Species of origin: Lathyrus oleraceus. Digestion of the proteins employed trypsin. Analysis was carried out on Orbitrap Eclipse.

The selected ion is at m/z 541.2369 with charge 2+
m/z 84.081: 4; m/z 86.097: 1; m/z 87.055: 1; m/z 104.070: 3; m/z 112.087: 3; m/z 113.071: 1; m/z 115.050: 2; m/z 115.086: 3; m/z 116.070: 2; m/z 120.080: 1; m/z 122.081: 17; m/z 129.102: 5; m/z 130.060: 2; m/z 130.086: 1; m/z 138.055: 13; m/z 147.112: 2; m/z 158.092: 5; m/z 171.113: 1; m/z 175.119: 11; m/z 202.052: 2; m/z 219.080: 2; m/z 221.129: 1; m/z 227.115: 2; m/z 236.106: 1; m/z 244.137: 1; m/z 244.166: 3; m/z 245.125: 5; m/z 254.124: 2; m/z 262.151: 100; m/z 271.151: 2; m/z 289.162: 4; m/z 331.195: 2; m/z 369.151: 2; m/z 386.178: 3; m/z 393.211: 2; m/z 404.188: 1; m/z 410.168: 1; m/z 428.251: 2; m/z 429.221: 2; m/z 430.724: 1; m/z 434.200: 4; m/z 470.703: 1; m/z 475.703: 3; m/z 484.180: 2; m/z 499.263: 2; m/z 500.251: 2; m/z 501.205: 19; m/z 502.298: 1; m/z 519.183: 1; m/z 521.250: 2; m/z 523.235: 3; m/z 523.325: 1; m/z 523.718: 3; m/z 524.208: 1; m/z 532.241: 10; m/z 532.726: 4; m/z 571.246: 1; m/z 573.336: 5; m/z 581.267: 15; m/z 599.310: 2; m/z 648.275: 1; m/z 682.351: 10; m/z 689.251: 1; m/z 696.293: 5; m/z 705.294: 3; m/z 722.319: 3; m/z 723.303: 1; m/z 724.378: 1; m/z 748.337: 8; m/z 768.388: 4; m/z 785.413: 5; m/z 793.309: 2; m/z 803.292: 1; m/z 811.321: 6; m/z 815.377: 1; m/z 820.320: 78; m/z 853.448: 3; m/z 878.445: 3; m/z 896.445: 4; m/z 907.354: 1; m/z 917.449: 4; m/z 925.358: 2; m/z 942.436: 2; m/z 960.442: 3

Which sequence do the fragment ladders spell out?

For the precursor at m/z 541.2369 in charge state 2+, the neutral mass is 1080.459 Da.

The y series is read from the C-terminus and starts from water plus a proton (19.018):
y1 175.119: +156.101 = R
y2 262.151: +87.032 = S
y4 434.200: +172.049 = a gap, perhaps D + G
y5 581.267: +147.067 = F
y6 696.293: +115.026 = D
y7 811.321: +115.028 = D
The last y ion falls 270.15 short of MH+, which corresponds to a gap, perhaps N + R

The b-ion series, read from the N-terminus, with a start of 1.007 (one proton):
b(n) 115.050: +114.043 = possibly N, or G + G
b(n) 271.151: +156.101 = R
b(n) 386.178: +115.027 = D
b(n) 501.205: +115.027 = D
b(n) 648.275: +147.070 = F
b(n) 705.294: +57.019 = G
b(n) 820.320: +115.026 = D
b(n) 907.354: +87.034 = S
Interval from the last b ion to the full peptide (MH+ less H2O): 156.10 = R

Reading, N- to C-terminus: {114.043}RDDFGDSR (unresolved stretches are given as masses).

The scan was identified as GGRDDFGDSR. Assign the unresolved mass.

114.043 = GG (calculated 114.043)
Peptide mass: 1080.458 Da (calculated).

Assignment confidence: very high
Fragment annotation:
mz,ion
175.119,y1
262.151,y2
434.200,y4
581.267,y5
696.293,y6
811.321,y7
115.050,b2
271.151,b3
386.178,b4
501.205,b5
648.275,b6
705.294,b7
820.320,b8
907.354,b9
158.092,y1-NH3
244.137,y2-H2O
245.125,y2-NH3
793.309,y7-H2O
475.703,y8-NH3++
254.124,b3-NH3
369.151,b4-NH3
484.180,b5-NH3
803.292,b8-NH3
87.055,a2
532.726,precursor-NH3++
112.087,imm(R-NH3)
120.080,imm(F)